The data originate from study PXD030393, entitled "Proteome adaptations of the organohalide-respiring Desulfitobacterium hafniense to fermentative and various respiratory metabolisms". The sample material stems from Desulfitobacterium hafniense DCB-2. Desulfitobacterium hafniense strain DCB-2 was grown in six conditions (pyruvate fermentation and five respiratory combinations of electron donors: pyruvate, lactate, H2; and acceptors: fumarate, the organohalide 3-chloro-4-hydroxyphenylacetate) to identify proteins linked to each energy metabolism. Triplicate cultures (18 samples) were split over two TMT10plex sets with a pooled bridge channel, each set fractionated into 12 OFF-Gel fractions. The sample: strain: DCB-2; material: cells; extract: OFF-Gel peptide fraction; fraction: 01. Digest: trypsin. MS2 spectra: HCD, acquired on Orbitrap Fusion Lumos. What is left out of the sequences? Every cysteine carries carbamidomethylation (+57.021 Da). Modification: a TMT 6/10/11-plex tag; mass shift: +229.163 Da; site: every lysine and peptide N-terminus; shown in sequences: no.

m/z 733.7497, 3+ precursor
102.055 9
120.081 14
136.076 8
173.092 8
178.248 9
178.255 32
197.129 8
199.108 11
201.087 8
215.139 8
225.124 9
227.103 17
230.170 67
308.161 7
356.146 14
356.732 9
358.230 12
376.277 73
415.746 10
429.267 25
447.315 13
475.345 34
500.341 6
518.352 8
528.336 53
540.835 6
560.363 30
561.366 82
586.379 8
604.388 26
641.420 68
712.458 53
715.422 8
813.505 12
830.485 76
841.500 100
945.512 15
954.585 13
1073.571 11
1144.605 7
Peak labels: y(1) at 376.277, y(2) at 475.345, y(3) at 604.388, y(5) at 830.485, y(5)²⁺ at 415.746, y(6) at 945.512, y(8) at 1073.571, y(9) at 1144.605, b(1) at 358.230, b(2) at 429.267, b(3) at 528.336, b(4) at 641.420, b(5) at 712.458, b(6) at 841.500, b(7) at 954.585, y(3)-H2O at 586.379, y(4)-H2O at 715.422, a(3) at 500.341, a(6) at 813.505, int. TA at 173.092, int. LT-H2O at 197.129, int. PE-CO at 199.108, int. AE at 201.087, int. LT at 215.139, int. PE at 227.103, int. PEE at 356.146, immonium E at 102.055, intact tag at 230.170
Peptide: QAVLAELTAGADPEEVK, 99%
PTMs: only the fixed ones | Elemental formula: C91[13C]8H165N21[15N]2O32 | Calculated monoisotopic mass: 2198.2200 Da | Precursor mass error: +3.3 ppm | Explained intensity: 77% | Backbone bonds with an ion: 14 of 16 | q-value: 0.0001 | Source protein: Secretion protein HlyD family protein (Dhaf_2115, B8FS13) | Residues: 92-108 | Taxon: Desulfitobacterium hafniense | Observed mass: 2198.227 Da